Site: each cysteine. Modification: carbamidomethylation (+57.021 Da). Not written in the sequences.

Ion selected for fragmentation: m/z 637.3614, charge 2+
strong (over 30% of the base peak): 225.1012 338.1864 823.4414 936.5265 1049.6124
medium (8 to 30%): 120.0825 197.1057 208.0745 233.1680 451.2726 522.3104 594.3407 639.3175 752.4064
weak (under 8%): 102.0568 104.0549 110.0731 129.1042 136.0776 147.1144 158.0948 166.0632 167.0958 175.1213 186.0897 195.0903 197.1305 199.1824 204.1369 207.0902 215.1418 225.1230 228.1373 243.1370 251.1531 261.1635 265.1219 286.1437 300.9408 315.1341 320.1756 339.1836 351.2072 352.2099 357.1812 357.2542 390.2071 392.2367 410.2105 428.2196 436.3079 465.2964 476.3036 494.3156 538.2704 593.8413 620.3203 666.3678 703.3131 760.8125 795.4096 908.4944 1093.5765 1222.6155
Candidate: SHILAITFSER
Conf.: 90%
Modifications: none; Share of listed intensity explained: 67%; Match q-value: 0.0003; Protein: Pyruvate kinase (pyk, A0AAW9JYQ7); Taxon: Carnobacterium maltaromaticum; Neutral mass: 1272.708 Da; Stretches of unproven order: F8-E10
Matched peaks:
  225.10 b2
  936.53 y8
  338.19 b3
  1049.61 y9
  823.44 y7
  120.08 imm. F
  752.41 y6
  639.32 y5
  451.27 b4
  197.11 a2
  522.31 b5
  175.12 y1
  215.14 int. IT
  110.07 imm. H
  320.18 b3-H2O
  593.84 y10²⁺
  102.06 imm. E
  538.27 y4
  207.09 b2-H2O
  158.09 y1-NH3
  251.15 int. HI
  197.13 int. IT-H2O
Probable co-eluting peptide: FIELNAEGQIEGDHPIK [z=3] - y1 147.11, b2 261.16, y3 357.25, b3 390.21, y4 494.32, y6 666.37, y7 795.41, y8 908.49, y10 1093.58, y11 1222.62

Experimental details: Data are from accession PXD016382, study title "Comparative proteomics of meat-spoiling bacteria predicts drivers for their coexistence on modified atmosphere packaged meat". Sample conditions: material: bacterial cells; medium: meat simulation medium; time: exponential growth phase. Enzyme: trypsin. Fragmentation was carried out by HCD, with Q Exactive HF-X as the instrument.